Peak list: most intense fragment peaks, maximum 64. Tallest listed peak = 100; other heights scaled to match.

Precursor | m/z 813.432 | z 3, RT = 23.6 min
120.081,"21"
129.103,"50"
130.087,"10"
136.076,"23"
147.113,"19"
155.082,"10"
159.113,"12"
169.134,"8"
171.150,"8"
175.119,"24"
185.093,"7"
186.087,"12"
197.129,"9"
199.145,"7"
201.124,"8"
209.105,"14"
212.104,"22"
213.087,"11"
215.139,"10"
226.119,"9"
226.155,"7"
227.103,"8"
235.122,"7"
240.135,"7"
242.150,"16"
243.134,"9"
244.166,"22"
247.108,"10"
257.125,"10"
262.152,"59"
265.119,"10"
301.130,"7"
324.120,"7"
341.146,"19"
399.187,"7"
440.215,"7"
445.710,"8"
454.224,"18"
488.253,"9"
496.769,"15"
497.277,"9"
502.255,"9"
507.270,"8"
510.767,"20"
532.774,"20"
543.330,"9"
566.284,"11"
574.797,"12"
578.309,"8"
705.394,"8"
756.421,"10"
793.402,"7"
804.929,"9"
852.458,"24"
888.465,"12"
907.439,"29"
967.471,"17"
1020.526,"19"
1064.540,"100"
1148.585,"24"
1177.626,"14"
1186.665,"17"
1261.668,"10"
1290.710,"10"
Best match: ANALHATNNLQIIPDFSLKDSR
Match confidence: confident, 99%
Alternative assignments: none in contention
Chemical formula: C106H172N32O34
Backbone bonds with an ion: 14 of 21
Organism: Homo sapiens
Neutral mass: 2437.274 Da
Annotated peaks:
175.12 → y1
262.15 → y2
705.39 → y6
852.46 → y7
1064.54 → y9
532.77 → y9 2+
1177.63 → y10
1290.71 → y11
186.09 → b2
257.13 → b3
507.27 → b5
578.31 → b6
793.40 → b8
907.44 → b9
454.22 → b9 2+
1020.53 → b10
510.77 → b10 2+
1148.59 → b11
574.80 → b11 2+
1261.67 → b12
445.71 → b9-NH3 2+
502.26 → b10-NH3 2+
566.28 → b11-NH3 2+
185.09 → internal PD-CO
201.12 → internal SL
209.11 → internal HA
213.09 → internal PD
242.15 → internal LQ
120.08 → imm. F

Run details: Sample from Homo sapiens. Sample conditions: strain: Panc-1; material: pancreatic ductal adenocarcinoma cells; treatment: pull-down with bait Flag-PAI-1; extract: anti-Flag immunoprecipitate. The digest was prepared with trypsin. Peptides were fragmented with HCD and the spectra were recorded on Q Exactive Plus.